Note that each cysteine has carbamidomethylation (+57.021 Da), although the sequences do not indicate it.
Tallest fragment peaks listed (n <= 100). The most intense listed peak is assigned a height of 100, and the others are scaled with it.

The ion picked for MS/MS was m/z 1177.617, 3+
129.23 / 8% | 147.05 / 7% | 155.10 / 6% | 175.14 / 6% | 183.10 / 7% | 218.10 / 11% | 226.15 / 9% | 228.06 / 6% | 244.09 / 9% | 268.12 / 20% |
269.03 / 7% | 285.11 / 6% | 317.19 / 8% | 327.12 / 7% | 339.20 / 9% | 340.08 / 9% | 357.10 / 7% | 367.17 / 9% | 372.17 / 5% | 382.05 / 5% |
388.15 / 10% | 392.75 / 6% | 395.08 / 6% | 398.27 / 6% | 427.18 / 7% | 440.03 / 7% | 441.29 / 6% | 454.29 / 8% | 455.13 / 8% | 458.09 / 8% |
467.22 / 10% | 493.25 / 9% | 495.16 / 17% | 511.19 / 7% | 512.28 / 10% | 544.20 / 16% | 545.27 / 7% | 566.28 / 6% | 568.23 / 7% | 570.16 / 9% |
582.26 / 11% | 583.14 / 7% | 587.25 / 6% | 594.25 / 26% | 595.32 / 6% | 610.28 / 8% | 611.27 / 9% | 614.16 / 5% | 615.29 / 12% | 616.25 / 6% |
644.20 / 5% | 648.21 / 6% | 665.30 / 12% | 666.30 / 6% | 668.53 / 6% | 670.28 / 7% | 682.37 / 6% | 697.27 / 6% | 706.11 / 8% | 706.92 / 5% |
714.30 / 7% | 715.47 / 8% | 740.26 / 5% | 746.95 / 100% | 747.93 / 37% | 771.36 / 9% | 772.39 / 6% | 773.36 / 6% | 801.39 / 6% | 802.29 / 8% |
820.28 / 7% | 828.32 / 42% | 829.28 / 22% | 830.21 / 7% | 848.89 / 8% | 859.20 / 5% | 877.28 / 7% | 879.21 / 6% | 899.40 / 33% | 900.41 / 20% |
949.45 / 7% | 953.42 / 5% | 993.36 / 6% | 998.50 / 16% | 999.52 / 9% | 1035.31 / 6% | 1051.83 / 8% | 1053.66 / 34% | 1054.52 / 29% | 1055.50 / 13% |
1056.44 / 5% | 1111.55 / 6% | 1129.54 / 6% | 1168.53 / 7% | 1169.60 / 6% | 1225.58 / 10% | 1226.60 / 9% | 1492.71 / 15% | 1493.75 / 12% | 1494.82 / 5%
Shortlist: {"QDLTFQGSGYNMSPLGVSGVPGLGGLVAGGVAGVAVAK": 0.98}
Calculated mass: 3529.8239 Da; Matched intensity: 44%; Backbone bonds with an ion: 20 of 37; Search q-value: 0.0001; Protein: Homeotic protein female sterile (fs(1)h, P13709); Taxon: Drosophila melanogaster; Observed mass: 3529.829 Da; Order taken from the database: Q1-L3, F5-Q6, G7-S8, G9-S13, P14-V20, P21-L23, G33-V34
Fragment assignments:
ion	m/z
y1	147.05
y2	218.10
y5^2+ or b2	244.09
y3	317.19
b3	357.10
b6^2+	367.17
y4	388.15
b4	458.09
y6	544.20
y6 13C	545.27
b5-H2O	587.25
y7	615.29
y7 13C	616.25
y8-NH3	697.27
y8	714.30
y18^2+	746.95
y9	771.36
y10	828.32
y10 13C	829.28
b8	877.28
y11	899.40
y11 13C	900.41
y12	998.50
y12 13C	999.52
y25^2+	1051.83
y13	1111.55
y14	1168.53
y14 13C	1169.60
y15	1225.58
y15 13C	1226.60
y18	1492.71
y18 13C	1493.75

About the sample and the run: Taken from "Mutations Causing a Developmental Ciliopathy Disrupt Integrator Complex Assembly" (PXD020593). The study covers Drosophila melanogaster and Homo sapiens. The sample: strain: S2. Enzymatic digestion was performed using trypsin. Source instrument: Orbitrap Fusion. Low-resolution MS/MS; allow 0.5 m/z on fragment masses.